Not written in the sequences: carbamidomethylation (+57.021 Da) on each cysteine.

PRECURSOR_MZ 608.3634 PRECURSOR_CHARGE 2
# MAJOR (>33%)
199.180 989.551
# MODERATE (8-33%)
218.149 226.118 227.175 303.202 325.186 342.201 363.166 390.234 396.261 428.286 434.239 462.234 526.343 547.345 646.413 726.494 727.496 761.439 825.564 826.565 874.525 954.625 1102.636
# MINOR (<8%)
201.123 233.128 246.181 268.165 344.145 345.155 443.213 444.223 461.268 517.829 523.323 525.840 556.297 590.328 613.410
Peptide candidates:
1. ILDLDVISSLK (confident)
Formula: C55H98N12O18 | Calculated mass: 1214.7122 Da | Error: +0.0 ppm | Observed mass: 1214.712 Da | Residues whose order the peaks leave open: I7-K11
Identified fragments: 199.180 (a2), 201.123 (internal-IS), 227.175 (b2), 342.201 (b3), 344.145 (internal-DLD), 443.213 (internal-DLDV), 547.345 (y5), 646.413 (y6), 761.439 (y7), 874.525 (y8), 989.551 (y9), 1102.636 (y10)

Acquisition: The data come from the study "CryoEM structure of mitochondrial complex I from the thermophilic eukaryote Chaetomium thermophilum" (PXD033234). The material is from Thermochaetoides thermophila. Sample details: material: purified mitochondrial complex I. The protein sample was treated with trypsin for digestion. Instrument = Orbitrap Fusion Lumos; fragmentation = HCD.